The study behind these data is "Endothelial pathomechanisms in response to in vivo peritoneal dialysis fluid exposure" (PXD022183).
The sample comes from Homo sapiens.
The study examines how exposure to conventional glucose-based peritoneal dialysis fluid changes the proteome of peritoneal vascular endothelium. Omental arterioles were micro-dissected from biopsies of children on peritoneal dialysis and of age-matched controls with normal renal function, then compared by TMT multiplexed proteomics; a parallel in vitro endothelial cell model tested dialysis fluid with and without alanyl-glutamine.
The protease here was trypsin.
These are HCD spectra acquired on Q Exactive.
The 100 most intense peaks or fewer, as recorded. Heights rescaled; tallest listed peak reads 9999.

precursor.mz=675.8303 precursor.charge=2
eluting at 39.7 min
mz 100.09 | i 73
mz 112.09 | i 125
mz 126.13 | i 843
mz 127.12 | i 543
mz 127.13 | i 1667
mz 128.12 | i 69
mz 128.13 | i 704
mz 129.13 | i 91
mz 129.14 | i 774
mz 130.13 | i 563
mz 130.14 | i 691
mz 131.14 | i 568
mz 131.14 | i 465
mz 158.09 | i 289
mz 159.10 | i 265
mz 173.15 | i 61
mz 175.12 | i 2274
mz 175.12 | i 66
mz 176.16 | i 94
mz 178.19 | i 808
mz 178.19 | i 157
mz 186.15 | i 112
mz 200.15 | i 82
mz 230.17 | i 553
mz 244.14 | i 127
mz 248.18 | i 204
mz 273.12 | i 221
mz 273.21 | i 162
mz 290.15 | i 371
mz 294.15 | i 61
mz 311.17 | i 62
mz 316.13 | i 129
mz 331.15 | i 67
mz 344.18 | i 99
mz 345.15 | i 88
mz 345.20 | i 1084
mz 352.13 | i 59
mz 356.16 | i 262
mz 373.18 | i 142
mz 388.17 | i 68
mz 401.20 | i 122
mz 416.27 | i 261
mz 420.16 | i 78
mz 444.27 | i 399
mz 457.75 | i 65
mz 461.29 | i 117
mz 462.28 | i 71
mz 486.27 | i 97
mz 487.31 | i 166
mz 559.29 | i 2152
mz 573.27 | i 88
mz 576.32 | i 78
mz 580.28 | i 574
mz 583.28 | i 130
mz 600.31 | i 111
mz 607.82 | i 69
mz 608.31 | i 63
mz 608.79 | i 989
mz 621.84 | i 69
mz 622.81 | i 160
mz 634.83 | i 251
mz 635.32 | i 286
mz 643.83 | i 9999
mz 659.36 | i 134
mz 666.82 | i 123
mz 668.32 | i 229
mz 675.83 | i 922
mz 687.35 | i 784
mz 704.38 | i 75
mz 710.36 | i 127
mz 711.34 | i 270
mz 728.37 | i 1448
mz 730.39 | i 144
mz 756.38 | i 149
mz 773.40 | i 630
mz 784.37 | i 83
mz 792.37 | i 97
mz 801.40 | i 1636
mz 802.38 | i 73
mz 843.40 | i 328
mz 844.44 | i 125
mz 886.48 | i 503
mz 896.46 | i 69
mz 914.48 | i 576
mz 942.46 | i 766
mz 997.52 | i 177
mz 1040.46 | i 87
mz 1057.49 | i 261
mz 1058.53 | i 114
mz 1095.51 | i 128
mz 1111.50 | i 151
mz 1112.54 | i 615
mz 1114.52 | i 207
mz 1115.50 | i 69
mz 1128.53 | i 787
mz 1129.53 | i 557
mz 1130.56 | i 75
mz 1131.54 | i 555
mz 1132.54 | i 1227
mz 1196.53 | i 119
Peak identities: {"175.12": "y1 +R", "290.15": "y2 +D", "792.37": "y6", "345.20": "b1 +(+229.16)-D", "444.27": "b2 +V", "559.29": "b3 +D", "687.35": "b4 +Q", "801.40": "b5 +N", "914.48": "b6 +L", "158.09": "y1-NH3", "273.12": "y2-NH3", "373.18": "y3-CH4SO", "420.16": "y3-NH3", "486.27": "y4-CH4SO", "600.31": "y5-CH4SO", "728.37": "y6-CH4SO", "388.17": "y6-NH3 2+", "843.40": "y7-CH4SO", "942.46": "y8-CH4SO", "784.37": "b5-NH3", "896.46": "b6-H2O", "997.52": "b7-CH4SO", "1112.54": "b8-CH4SO", "416.27": "a2", "659.36": "a4", "773.40": "a5", "886.48": "a6", "643.83": "precursor-CH4SO 2+", "666.82": "precursor-H2O 2+", "675.83": "precursor 2+", "112.09": "imm(R-NH3)", "230.17": "cleaved tag", "126.13": "reporter ion", "127.12": "reporter ion", "127.13": "reporter ion", "128.12": "reporter ion", "128.13": "reporter ion", "129.13": "reporter ion", "129.14": "reporter ion", "130.13": "reporter ion", "130.14": "reporter ion", "131.14": "reporter ion", "131.14": "reporter ion"}
Suggested sequence: (+229.16)-DVDQNLM(+15.99)DR (0.99)
PTMs: a TMT 6/10/11-plex tag on the N-terminus and oxidation on M7
Chemical formula: C51[13C]4H92N15[15N]O21S
Error: +0.9 ppm
Intensity explained: 74%
Backbone bonds with an ion: 8 of 8
From protein: Laminin subunit gamma-1 (LAMC1, P11047)
Residues: 1094-1102